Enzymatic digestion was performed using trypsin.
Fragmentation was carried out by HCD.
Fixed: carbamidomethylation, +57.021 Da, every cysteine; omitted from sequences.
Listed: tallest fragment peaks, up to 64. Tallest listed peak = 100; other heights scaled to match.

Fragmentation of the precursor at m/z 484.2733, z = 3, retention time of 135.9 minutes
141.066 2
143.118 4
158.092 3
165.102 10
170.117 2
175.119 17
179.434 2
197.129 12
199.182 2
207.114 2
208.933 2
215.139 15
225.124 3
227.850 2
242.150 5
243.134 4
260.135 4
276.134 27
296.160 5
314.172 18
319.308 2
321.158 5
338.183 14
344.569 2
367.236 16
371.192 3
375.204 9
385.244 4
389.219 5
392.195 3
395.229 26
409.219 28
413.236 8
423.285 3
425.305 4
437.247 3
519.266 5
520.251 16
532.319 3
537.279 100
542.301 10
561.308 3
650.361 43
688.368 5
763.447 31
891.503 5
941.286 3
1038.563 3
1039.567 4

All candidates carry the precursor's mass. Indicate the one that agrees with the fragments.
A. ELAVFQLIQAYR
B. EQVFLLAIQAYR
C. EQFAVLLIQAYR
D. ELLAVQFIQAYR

A: ELAVFQLIQAYR. Matched b and y ions per candidate: 12 for A, 5 for B, 7 for C and 6 for D.

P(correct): 99%
Fragment assignments: 158.092 y1-NH3, 175.119 y1, 215.139 a2, 225.124 b2-H2O, 242.150 int(QL), 243.134 b2, 276.134 int(FQ), 296.160 b3-H2O, 314.172 b3, 321.158 y2-NH3, 338.183 y2, 375.204 int(VFQ), 385.244 a4, 389.219 int(FQL), 392.195 y3-NH3, 395.229 b4-H2O, 409.219 y3, 413.236 b4, 519.266 y4-H2O, 520.251 y4-NH3, 537.279 y4, 542.301 b5-H2O, 650.361 y5, 688.368 b6, 763.447 y6, 891.503 y7, 1038.563 y8, 1039.567 y8 13C